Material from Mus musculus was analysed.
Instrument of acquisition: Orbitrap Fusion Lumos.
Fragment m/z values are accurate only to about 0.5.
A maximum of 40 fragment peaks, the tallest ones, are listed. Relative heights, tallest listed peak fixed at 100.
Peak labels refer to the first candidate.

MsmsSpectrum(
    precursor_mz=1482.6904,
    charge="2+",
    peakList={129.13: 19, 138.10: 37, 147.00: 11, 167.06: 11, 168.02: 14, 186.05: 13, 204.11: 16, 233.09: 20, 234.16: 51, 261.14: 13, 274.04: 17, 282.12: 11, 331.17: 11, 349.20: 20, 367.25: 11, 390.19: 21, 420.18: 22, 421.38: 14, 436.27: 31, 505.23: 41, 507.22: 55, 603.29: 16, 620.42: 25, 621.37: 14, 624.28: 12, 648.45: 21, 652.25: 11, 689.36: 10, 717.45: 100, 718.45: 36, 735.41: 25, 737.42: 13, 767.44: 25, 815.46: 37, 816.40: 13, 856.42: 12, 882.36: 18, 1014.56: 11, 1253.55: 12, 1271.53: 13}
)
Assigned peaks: -
Sequence: no reliable match